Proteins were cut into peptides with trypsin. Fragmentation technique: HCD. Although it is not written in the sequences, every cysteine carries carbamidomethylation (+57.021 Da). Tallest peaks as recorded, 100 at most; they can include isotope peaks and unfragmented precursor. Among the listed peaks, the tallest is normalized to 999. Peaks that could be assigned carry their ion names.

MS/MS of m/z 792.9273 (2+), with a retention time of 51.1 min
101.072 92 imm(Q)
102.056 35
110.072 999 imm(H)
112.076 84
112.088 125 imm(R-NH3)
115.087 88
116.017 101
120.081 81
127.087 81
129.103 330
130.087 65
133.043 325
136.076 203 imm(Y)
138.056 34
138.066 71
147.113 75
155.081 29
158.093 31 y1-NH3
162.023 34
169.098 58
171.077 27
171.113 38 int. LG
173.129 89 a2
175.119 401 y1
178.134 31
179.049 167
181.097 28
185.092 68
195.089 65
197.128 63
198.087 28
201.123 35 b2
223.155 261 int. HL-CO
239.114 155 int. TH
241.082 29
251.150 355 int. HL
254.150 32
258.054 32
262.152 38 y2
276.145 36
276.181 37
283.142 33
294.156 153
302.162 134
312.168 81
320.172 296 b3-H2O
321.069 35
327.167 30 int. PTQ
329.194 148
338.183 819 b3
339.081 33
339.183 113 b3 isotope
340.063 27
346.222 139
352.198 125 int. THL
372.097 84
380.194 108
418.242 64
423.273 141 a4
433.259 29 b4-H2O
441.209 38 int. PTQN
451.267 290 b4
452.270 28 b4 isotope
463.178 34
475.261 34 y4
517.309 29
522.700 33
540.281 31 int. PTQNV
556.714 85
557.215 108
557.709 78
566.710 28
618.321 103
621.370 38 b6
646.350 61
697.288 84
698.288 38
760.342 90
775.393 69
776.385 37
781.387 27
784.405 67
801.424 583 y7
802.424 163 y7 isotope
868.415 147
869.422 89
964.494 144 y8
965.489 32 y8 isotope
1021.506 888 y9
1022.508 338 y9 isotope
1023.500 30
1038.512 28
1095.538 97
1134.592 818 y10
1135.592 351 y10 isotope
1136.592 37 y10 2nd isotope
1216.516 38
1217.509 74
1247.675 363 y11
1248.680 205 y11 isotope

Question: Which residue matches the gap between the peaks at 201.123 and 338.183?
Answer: The residue matching the gap of 137.060 is histidine (H), residue mass 137.059.

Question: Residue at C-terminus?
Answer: Arginine, R.

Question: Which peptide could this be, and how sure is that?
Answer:
  VTHLLGYPTQNVSR, 99%

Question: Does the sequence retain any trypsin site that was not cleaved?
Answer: Count: 0.

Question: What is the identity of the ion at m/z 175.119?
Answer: The identity of the m/z 175.119 peak is y1: the last residue (R), charge 1+.

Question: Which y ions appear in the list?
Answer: y1, y2, y4, y7, y8, y9, y10 and y11.

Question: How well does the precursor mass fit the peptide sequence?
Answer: Theoretical m/z = 792.9283, thus error = -1.2 ppm.